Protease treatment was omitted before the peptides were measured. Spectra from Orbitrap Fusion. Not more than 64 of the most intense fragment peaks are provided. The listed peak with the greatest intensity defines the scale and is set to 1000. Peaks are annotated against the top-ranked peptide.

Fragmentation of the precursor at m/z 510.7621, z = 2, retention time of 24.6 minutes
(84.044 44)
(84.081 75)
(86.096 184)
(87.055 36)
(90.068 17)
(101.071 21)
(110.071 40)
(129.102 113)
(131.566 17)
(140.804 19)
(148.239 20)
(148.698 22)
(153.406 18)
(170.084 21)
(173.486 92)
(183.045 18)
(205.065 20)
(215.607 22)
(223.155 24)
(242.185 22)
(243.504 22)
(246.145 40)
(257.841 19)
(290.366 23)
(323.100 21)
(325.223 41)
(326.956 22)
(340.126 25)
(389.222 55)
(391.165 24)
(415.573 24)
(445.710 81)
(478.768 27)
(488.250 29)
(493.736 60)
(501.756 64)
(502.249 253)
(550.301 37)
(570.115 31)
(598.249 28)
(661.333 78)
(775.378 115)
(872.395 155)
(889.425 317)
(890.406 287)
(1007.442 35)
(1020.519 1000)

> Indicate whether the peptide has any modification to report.
Yes, specifically oxidation on M3.

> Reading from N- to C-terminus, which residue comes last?
Residue: leucine or isoleucine (L/I).

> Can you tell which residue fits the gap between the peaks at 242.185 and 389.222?
The gap comes to 147.037. The residue that fits is methionine (M) with oxidation, residue mass 147.035.

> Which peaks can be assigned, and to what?
* 1020.52 = precursor
* 889.43 = b8
* 502.25 = precursor-NH3^2
* 86.10 = immonium L/I
* 872.40 = b8-NH3
* 775.38 = b7
* 661.33 = b6
* 84.08 = immonium K-NH3
* 501.76 = precursor-H2O^2
* 389.22 = b3
* 84.04 = immonium Q-NH3
* 325.22 = b3-CH4SO
* 246.15 = y2
* 87.06 = immonium N
* 488.25 = y4
* 242.19 = b2
* 101.07 = immonium Q

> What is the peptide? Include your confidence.
KIM(ox)GSQNNL [very high, 99%]

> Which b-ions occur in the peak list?
b2, b3, b6, b7 and b8.

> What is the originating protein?
V-type proton ATPase subunit G 3 (ATP6V1G3, Q96LB4), residues 61 to 69.

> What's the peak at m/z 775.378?
m/z 775.378 is b7: the first 7 residues (KIMGSQN), charge 1+.

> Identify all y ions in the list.
y2 and y4.